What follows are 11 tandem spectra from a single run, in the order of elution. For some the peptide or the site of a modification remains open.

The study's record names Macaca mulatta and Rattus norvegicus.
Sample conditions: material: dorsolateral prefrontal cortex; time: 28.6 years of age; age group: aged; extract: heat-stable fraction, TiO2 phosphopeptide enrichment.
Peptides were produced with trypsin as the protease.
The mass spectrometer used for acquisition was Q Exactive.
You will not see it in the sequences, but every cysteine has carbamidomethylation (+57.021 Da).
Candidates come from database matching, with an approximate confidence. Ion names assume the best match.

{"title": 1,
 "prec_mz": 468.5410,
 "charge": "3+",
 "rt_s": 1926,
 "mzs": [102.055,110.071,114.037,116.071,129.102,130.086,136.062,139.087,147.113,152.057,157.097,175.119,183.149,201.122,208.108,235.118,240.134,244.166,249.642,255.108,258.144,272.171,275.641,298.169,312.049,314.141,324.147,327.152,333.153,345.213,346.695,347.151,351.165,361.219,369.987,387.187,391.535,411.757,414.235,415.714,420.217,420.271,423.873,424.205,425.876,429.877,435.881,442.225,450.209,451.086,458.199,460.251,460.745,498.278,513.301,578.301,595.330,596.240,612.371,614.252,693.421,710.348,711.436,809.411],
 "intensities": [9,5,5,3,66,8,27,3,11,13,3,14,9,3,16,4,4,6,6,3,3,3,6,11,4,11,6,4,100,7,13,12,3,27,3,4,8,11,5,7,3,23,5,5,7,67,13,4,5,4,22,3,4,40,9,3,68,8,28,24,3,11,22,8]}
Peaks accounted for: 595.33: y5 | 498.28: y4 | 361.22: y3 | 614.25: b6-H3PO4 | 458.20: b4 | 175.12: y1 | 346.70: y6++ | 435.88: prec-H3PO4+++ | 298.17: y5++ | 102.06: imm E | 249.64: y4++ | 110.07: imm H | 578.30: y5-NH3 | 255.11: b2-NH3
Top candidate: DRGESS(+79.97)PPHSVR
Confidence in the match: likely
Could also be: DRGES(+79.97)SPPHSVR, long shot

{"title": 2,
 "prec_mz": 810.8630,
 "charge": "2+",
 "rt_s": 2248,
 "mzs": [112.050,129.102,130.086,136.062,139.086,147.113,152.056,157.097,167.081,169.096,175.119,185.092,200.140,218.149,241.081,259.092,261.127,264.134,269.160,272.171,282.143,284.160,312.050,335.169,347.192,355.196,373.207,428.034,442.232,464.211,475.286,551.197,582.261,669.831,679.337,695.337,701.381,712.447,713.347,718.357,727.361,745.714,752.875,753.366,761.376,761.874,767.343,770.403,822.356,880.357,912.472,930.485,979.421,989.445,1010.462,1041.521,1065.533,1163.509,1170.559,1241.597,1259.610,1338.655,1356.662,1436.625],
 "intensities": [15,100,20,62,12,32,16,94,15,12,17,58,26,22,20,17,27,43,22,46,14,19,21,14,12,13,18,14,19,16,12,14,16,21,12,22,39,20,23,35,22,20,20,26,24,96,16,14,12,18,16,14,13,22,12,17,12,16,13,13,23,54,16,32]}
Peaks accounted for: 129.10: y1-H2O | 761.87: prec-H3PO4++ | 157.10: a2 | 185.09: b2 | 1338.66: y13-H3PO4 | 264.13: b3-H2O | 701.38: y6 | 718.36: y14-H3PO4++ | 147.11: y1 | 1436.63: y13 | 200.14: y2-H2O | 218.15: y2 | 669.83: y13-H3PO4++ | 241.08: internal EE-H2O | 130.09: y1-NH3 | 1041.52: y10-H3PO4 | 259.09: internal EE | 912.47: y9-H3PO4 | 767.34: y14++ | 464.21: b5-H2O | 167.08: b2-H2O | 770.40: y7-H3PO4 | 282.14: b3 | 335.17: b4-H2O | 1241.60: y12-H3PO4 | 1170.56: y11-H3PO4 | 355.20: internal PEK | 347.19: y3 | 475.29: y4 | 822.36: b9-H3PO4 | 169.10: internal PA | 1010.46: y9
Top candidate: SPPAEEAAS(+79.97)PEKEAK
Confidence in the match: near certain
Could also be: none
Backbone bonds with an ion: 9 of 14
Residues whose order the peaks leave open: A4-E6, A7-S9, P10-E11

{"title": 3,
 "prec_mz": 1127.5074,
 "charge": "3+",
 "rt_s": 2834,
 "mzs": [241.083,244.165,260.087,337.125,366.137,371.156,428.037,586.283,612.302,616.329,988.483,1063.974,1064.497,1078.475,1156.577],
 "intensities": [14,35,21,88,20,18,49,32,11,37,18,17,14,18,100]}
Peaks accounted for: 1156.58: y12 | 616.33: y6 | 244.17: y2 | 586.28: internal PASDSK | 260.09: b3 | 371.16: internal PASD | 988.48: y10 | 1063.97: b23-H3PO4++
Top candidate: SDGAPASDSKPGSSEAAPSSKET(+79.97)PAATEAPSSTPK
Confidence in the match: long shot
Could also be: SDGAPASDSKPGSSEAAPSS(+79.97)KETPAATEAPSSTPK, long shot; SDGAPASDSKPGSSEAAPS(+79.97)SKETPAATEAPSSTPK, long shot; SDGAPASDS(+79.97)KPGSSEAAPSSKETPAATEAPSSTPK, long shot

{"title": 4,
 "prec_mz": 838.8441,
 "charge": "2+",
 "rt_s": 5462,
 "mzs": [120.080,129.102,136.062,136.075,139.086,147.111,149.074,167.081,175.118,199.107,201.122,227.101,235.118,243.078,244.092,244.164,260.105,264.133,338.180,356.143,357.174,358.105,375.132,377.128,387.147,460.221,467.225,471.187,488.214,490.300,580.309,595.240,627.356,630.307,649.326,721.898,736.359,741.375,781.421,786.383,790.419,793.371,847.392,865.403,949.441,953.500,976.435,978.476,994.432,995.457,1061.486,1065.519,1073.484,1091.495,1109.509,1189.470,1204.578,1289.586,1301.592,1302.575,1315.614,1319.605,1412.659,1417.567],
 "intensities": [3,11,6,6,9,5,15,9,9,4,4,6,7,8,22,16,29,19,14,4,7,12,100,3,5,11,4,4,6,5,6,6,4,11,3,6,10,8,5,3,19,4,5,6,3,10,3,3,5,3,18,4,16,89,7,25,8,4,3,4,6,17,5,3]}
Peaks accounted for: 375.13: b3 | 1091.50: y9-H3PO4 | 260.11: b2 | 1189.47: y9 | 244.09: internal QD | 1319.61: y11-H3PO4 | 338.18: y2 | 358.11: b3-NH3 | 460.22: a4 | 736.36: y6-H3PO4 | 175.12: y1 | 1204.58: y10-H3PO4 | 243.08: b2-NH3 | 357.17: internal QDL | 865.40: y7-H3PO4 | 488.21: b4 | 227.10: internal PE | 580.31: y4 | 595.24: y9++ | 136.08: imm Y | 467.23: y3 | 356.14: internal PEE | 199.11: internal PE-CO | 471.19: b4-NH3 | 649.33: y5-H3PO4
Top candidate: MQDLPEESS(+79.97)LEYR
Confidence in the match: likely
Could also be: MQDLPEES(+79.97)SLEYR, long shot

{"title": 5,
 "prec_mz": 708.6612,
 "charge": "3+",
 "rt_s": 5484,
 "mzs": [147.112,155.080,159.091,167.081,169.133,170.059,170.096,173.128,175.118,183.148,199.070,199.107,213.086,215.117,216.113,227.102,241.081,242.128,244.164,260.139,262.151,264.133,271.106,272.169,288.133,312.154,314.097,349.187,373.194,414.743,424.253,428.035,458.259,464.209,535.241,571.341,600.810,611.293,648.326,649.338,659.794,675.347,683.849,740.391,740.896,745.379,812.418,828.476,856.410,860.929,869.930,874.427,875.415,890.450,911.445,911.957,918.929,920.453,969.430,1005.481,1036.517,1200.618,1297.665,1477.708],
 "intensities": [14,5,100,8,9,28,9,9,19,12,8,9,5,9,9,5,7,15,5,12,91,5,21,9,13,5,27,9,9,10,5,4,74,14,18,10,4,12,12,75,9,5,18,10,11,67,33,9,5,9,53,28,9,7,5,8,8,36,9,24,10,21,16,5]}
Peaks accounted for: 159.09: imm W | 262.15: y2 | 649.34: y12++ | 745.38: y7 | 869.93: y17-H3PO4++ | 920.45: y18-H3PO4++ | 812.42: y16-H3PO4++ | 874.43: y8 | 1200.62: y11 | 175.12: y1 | 535.24: y5 | 683.85: y13-H3PO4++ | 1297.67: y12 | 464.21: y4 | 288.13: b2 | 260.14: a2 | 648.33: y6 | 740.90: y14-H3PO4++ 13C | 740.39: y14-H3PO4++ | 199.11: internal PT | 373.19: y7++ | 969.43: y18++ | 918.93: y17++ | 227.10: internal EP | 856.41: y8-H2O | 424.25: internal PPTK | 600.81: y11++
Top candidate: WTDGSLS(+79.97)PPTKEPLASDSR
Confidence in the match: near certain
Could also be: none
Backbone bonds with an ion: 11 of 18
Source protein: Rho guanine nucleotide exchange factor 11 (ARHGEF11, G7ME17)
Species: Macaca mulatta
Residues whose order the peaks leave open: D3-S7, P9-K11, S16-D17

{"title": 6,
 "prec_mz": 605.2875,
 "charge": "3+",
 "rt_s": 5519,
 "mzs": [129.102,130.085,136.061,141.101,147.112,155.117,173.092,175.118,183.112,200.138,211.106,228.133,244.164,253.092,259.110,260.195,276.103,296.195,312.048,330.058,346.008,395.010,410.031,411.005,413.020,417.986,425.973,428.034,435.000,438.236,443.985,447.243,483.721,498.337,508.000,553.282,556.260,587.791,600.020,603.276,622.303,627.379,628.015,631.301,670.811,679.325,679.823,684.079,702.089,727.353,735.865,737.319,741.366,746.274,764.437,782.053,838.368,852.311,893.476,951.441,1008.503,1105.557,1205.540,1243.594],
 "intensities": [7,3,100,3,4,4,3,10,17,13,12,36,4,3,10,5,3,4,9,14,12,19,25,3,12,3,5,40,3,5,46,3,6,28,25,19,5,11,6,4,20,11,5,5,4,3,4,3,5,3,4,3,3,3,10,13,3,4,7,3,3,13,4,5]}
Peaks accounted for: 228.13: b2 | 498.34: y4 | 553.28: y9++ | 1105.56: y9 | 200.14: a2 | 211.11: b2-NH3 | 587.79: y10-H3PO4++ | 627.38: y5 | 764.44: y6 | 175.12: y1 | 893.48: y7 | 438.24: b4-NH3 | 447.24: y7++ | 1008.50: y8 | 737.32: y12++
Top candidate: LNINSS(+79.97)PDEHEPLLR
Confidence in the match: very likely
Could also be: none
Backbone bonds with an ion: 9 of 14
Residues whose order the peaks leave open: L1-N2, N4-S6, P12-L14

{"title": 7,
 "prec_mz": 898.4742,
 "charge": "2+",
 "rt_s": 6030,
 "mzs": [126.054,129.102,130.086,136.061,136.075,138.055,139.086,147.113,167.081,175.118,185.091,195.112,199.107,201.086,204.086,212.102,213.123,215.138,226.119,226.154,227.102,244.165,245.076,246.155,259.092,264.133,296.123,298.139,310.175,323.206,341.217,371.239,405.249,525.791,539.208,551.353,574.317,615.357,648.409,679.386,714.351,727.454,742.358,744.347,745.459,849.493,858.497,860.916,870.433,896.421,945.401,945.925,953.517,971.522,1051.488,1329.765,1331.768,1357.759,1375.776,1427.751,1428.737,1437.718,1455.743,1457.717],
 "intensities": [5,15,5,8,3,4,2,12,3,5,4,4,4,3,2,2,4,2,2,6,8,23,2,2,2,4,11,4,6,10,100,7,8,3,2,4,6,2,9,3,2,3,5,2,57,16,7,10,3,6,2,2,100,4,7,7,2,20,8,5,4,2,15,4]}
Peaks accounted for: 341.22: y3 | 953.52: b9-H3PO4 | 745.46: y7 | 244.17: y2 | 1357.76: b13-H3PO4 | 849.49: prec-H3PO4++ | 129.10: y1-H2O | 1455.74: b13 | 147.11: y1 | 323.21: y3-H2O | 648.41: y6 | 405.25: internal PPPL | 1051.49: b9 | 371.24: b3 | 574.32: b11-H3PO4++ | 226.15: y2-H2O | 130.09: y1-NH3 | 551.35: y5 | 195.11: internal PP | 199.11: internal PT | 525.79: b10-H3PO4++ | 679.39: b13-H3PO4++ | 615.36: b5 | 215.14: b2 | 1437.72: b13-H2O
Top candidate: LTRPFPTGT(+79.97)PPPLPPK
Confidence in the match: likely
Could also be: LTRPFPT(+79.97)GTPPPLPPK, long shot

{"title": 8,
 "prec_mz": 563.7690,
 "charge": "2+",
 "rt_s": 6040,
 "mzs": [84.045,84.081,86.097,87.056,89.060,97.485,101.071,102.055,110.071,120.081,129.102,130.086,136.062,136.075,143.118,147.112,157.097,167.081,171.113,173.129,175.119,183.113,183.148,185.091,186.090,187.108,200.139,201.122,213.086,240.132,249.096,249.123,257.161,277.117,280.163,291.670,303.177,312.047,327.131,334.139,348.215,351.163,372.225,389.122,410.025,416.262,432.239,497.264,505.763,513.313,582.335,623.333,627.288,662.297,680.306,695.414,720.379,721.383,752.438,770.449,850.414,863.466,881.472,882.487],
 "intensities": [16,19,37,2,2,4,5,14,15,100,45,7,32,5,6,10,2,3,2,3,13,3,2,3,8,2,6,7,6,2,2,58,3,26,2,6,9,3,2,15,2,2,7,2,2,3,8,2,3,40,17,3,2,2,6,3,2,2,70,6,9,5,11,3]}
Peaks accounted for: 120.08: imm F | 752.44: y7-H3PO4 | 249.12: a2 | 513.31: y4 | 86.10: imm L/I | 277.12: b2 | 582.34: y5-H3PO4 | 84.05: imm E-H2O | 334.14: b3 | 102.06: imm E | 175.12: y1 | 881.47: y8-H3PO4 | 850.41: y7 | 303.18: y2 | 291.67: y5-H3PO4++ | 143.12: internal GL-CO | 680.31: y5 | 101.07: imm Q | 695.41: y6-H3PO4 | 257.16: y4++ | 416.26: y3 | 662.30: y5-H2O | 171.11: internal GL | 348.22: y6-H3PO4++
Top candidate: FEGLS(+79.97)PLQR
Confidence in the match: near certain
Could also be: none
Backbone bonds with an ion: 7 of 8
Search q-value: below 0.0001
Source protein: BolA-like protein 1 (BOLA1, F7FGU2)
Species: Macaca mulatta
Residues whose order the peaks leave open: F1-E2

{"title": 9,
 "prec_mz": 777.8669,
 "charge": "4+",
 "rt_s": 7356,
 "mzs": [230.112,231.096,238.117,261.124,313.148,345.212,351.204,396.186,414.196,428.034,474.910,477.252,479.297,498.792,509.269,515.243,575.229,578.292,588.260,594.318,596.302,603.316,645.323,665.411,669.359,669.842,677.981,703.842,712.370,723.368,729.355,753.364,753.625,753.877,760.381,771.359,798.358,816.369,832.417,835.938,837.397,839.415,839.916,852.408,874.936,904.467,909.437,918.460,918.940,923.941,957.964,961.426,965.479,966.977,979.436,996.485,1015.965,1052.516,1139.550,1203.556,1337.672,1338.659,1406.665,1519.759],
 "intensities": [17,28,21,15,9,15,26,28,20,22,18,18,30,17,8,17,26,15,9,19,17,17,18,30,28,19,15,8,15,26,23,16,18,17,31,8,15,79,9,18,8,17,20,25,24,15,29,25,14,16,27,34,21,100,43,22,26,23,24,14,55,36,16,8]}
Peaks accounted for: 966.98: y19-H3PO4++ | 816.37: b8 | 1337.67: y12 | 979.44: b9 | 961.43: b9-H2O | 760.38: y14-H3PO4++ | 479.30: y4 | 231.10: b2 | 723.37: y6 | 351.20: y3 | 1015.97: y19++ | 918.46: y18-H3PO4++ | 852.41: y7 | 874.94: y17-H3PO4++ | 1139.55: y10 | 1052.52: y9 | 965.48: y8 | 839.92: y16-H3PO4++ 13C | 414.20: internal QGLD | 594.32: y5 | 839.42: y16-H3PO4++ | 230.11: internal TQ | 753.36: prec-H3PO4++++ | 1406.67: y13-H3PO4 | 923.94: y17++ | 798.36: b8-H2O | 313.15: internal PSAG | 588.26: b6 | 1519.76: y14-H3PO4 | 703.84: y13-H3PO4++
Top candidate: TEATQGLDYVPSAGTIS(+79.97)PTSSLEEDKGFK
Confidence in the match: near certain
Could also be: none
Backbone bonds with an ion: 15 of 28
Residues whose order the peaks leave open: T1-E2, A3-G6, L7-D8, P11-S12, A13-S17, P18-T19, G27-K29

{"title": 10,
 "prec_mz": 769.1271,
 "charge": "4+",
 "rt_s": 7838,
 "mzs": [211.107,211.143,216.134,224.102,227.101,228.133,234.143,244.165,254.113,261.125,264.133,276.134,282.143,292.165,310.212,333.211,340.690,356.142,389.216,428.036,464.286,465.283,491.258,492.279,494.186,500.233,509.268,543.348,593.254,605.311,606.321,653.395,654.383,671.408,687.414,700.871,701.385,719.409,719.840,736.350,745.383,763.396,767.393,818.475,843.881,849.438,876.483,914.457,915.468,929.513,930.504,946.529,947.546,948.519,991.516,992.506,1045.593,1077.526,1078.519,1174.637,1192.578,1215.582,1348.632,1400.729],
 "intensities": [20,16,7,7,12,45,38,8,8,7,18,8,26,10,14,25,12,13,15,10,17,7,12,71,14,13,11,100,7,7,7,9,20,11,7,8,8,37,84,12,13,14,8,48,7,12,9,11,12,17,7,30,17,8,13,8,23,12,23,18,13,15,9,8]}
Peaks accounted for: 543.35: y5 | 492.28: internal PPSPL | 818.48: y7 | 228.13: b2 | 234.14: y2 | 719.41: b7 | 946.53: y8 | 282.14: internal PPS | 333.21: y3 | 1045.59: y9 | 654.38: y6-NH3 | 211.11: b2-NH3 | 1174.64: y10 | 264.13: internal PPS-H2O | 211.14: internal PL | 310.21: internal PIV | 356.14: internal PEE | 500.23: internal PSSID | 491.26: b5-H2O | 227.10: internal PE | 509.27: b5 | 671.41: y6 | 653.40: y6-H2O | 276.13: internal QF | 1400.73: y12 | 700.87: y12++ | 606.32: b6 | 216.13: y2-H2O
Top candidate: VQPPSPLPSSIDSNSS(+79.97)PEEVQFQPIVSK
Confidence in the match: long shot
Could also be: VQPPSPLPSS(+79.97)IDSNSSPEEVQFQPIVSK, long shot; VQPPSPLPSSIDS(+79.97)NSSPEEVQFQPIVSK, long shot; VQPPSPLPSSIDSNS(+79.97)SPEEVQFQPIVSK, long shot

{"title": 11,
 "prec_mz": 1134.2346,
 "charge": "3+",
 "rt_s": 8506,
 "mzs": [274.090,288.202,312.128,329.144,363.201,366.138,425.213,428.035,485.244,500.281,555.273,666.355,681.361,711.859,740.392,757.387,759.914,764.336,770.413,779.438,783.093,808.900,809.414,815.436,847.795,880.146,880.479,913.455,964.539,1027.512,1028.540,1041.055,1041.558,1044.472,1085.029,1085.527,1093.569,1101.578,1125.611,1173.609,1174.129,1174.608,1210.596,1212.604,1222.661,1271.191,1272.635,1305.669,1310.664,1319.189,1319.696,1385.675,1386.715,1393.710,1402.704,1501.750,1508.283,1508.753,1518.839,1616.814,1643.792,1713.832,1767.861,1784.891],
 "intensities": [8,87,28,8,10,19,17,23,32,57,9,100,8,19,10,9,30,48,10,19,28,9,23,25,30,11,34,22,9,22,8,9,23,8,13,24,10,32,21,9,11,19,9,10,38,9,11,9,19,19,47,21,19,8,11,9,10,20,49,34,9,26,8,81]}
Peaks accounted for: 666.36: y6-H3PO4 | 288.20: y2 | 1784.89: b17 | 500.28: y4 | 1518.84: y14-H3PO4 | 764.34: y6 | 1319.70: b25++ 13C | 1616.81: y14 | 880.48: b8 | 485.24: b4 | 1101.58: prec-H3PO4+++ | 759.91: y14-H3PO4++ | 1713.83: b16 | 809.41: b7 | 1027.51: b9 | 779.44: y7-H3PO4 | 1319.19: b25++ | 1310.66: b25-NH3++ | 1272.64: b12 | 1508.28: b29-H3PO4++ | 808.90: y14++ | 757.39: b14++ | 1501.75: y13-H2O | 964.54: y9-H3PO4 | 555.27: internal PSQLE | 1767.86: b17-NH3 | 329.14: internal QEA | 681.36: b6
Top candidate: ERAQPVQAFGSTLQEAAPSQLEGKLPS(+79.97)PDIR
Confidence in the match: very likely
Could also be: none
Backbone bonds with an ion: 12 of 30
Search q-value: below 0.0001
Residues whose order the peaks leave open: E1-Q4, P5-V6, G10-T12, L13-Q14, E15-A16, P18-L25, P26-S27, P28-D29, I30-R31